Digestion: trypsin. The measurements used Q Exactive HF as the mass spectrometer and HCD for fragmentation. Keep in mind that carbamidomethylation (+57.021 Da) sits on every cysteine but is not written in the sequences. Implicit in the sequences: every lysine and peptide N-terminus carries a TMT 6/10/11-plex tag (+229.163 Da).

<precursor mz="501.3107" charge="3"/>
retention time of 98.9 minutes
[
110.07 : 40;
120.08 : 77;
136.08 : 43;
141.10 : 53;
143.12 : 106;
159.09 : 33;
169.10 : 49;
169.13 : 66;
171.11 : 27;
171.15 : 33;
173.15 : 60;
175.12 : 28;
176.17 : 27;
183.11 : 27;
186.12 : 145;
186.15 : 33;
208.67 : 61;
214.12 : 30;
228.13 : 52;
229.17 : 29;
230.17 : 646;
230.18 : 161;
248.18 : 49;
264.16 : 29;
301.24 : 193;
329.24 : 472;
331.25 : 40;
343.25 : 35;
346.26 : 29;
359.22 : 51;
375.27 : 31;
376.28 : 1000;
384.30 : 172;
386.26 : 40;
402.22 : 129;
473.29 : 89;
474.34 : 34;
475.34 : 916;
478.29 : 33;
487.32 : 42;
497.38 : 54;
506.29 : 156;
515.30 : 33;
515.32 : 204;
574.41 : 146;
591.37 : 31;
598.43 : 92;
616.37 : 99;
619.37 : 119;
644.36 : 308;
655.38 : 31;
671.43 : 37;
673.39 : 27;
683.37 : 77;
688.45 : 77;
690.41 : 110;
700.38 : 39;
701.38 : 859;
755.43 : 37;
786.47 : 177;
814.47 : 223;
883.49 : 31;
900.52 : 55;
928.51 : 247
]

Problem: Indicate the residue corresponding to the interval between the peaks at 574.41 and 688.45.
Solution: They sit 114.04 apart, and that matches asparagine (N) (residue mass 114.04).

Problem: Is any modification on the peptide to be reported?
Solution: No, there is none to report.

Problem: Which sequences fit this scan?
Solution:
* VWEGLNVVK	99%

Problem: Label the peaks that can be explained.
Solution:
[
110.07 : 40 n/a;
120.08 : 77 n/a;
136.08 : 43 n/a;
141.10 : 53 n/a;
143.12 : 106 internal GL-CO;
159.09 : 33 imm. W;
169.10 : 49 n/a;
169.13 : 66 n/a;
171.11 : 27 internal GL;
171.15 : 33 n/a;
173.15 : 60 n/a;
175.12 : 28 n/a;
176.17 : 27 n/a;
183.11 : 27 n/a;
186.12 : 145 internal NV-CO;
186.15 : 33 n/a;
208.67 : 61 n/a;
214.12 : 30 internal NV;
228.13 : 52 internal LN;
229.17 : 29 n/a;
230.17 : 646 tag ion;
230.18 : 161 n/a;
248.18 : 49 n/a;
264.16 : 29 n/a;
301.24 : 193 a1;
329.24 : 472 b1;
331.25 : 40 n/a;
343.25 : 35 n/a;
346.26 : 29 n/a;
359.22 : 51 n/a;
375.27 : 31 n/a;
376.28 : 1000 y1;
384.30 : 172 n/a;
386.26 : 40 n/a;
402.22 : 129 n/a;
473.29 : 89 n/a;
474.34 : 34 n/a;
475.34 : 916 y2;
478.29 : 33 n/a;
487.32 : 42 a2;
497.38 : 54 n/a;
506.29 : 156 n/a;
515.30 : 33 n/a;
515.32 : 204 b2;
574.41 : 146 y3;
591.37 : 31 n/a;
598.43 : 92 n/a;
616.37 : 99 a3;
619.37 : 119 n/a;
644.36 : 308 b3;
655.38 : 31 n/a;
671.43 : 37 y4-NH3;
673.39 : 27 a4;
683.37 : 77 b4-H2O;
688.45 : 77 y4;
690.41 : 110 n/a;
700.38 : 39 n/a;
701.38 : 859 b4;
755.43 : 37 n/a;
786.47 : 177 a5;
814.47 : 223 b5;
883.49 : 31 n/a;
900.52 : 55 a6;
928.51 : 247 b6
]

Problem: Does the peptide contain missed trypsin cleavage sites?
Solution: No.